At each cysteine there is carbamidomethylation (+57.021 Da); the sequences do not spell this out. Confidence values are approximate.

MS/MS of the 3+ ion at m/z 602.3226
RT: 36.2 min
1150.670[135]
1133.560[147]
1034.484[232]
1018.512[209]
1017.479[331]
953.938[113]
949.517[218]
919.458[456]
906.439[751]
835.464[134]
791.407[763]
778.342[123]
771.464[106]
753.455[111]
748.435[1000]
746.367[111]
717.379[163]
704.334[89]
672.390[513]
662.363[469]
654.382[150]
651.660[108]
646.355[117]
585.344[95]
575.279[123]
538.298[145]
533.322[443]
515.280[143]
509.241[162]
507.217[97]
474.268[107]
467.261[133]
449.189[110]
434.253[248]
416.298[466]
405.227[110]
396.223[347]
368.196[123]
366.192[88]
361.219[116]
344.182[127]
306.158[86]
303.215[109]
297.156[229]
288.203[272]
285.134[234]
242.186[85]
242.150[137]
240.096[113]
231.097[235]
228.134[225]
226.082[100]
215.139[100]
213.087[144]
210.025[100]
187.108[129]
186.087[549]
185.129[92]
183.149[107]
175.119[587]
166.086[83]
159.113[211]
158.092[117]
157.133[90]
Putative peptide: KLTELSVQDEEVMRK
ID confidence: very high, 99%
Precursor mass error: +3.3 ppm; Backbone bonds with an ion: 9 of 14; Order not shown by the fragments: K1-L2, T3-S6, R14-K15
Assigned peaks: y2 at 303.215, y3 at 434.253, y4 at 533.322, y5 at 662.363, y6 at 791.407, y7 at 906.439, y8 at 1034.484, y9 at 1133.560, b2 at 242.186, b6 at 672.390, b7 at 771.464, y8-NH3 at 1017.479, y8-NH3^2+ at 509.241, b6-H2O at 654.382, b7-H2O at 753.455, internal LTE at 344.182

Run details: The study asks how the proteome of the anoxia-tolerant crucian carp responds to anoxia and reoxygenation. Brain, heart and liver from fish kept in normoxia, five days of anoxia, or five days of anoxia plus one day of reoxygenation (six fish per group) were analysed by label-free proteomics. Enzymatic digestion was performed using trypsin. These spectra were measured on Q Exactive.